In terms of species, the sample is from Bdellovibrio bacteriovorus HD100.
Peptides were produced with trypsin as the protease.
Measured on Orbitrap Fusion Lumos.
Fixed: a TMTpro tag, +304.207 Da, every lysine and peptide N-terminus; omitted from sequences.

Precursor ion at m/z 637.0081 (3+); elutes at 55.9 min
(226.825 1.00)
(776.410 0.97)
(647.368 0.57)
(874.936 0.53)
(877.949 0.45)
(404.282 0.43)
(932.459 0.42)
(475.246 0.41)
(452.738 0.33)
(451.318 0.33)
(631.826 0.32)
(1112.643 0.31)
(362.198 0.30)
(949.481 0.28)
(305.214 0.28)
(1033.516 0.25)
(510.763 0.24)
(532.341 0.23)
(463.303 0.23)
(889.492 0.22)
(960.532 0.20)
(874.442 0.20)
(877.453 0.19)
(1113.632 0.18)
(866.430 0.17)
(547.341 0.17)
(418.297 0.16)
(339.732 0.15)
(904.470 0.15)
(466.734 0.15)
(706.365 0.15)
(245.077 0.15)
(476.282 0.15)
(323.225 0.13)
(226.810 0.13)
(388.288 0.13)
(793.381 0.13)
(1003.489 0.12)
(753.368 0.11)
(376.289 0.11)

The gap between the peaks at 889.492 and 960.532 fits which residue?
They sit 71.040 apart, and that matches alanine (A) (residue mass 71.037).

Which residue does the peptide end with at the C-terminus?
R = arginine.

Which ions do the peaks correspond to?
int(DE) 245.077, intact tag 305.214, y6^2 362.198, a1 376.289, b1 404.282, y8-NH3^2 466.734, y8^2 475.246, y9^2 510.763, b2 532.341, y11^2 631.826, b3 647.368, y6-NH3 706.365, y13^2 753.368, b4 776.410, b5 889.492, y8-NH3 932.459, y8 949.481, b6 960.532, y9-NH3 1003.489

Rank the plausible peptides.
{"VQDELAPEGFSTRR": "99%"}

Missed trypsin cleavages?
n = 1; after R13.

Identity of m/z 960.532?
mz=960.532; ion=b6; description=the first 6 residues (VQDELA), charge 1+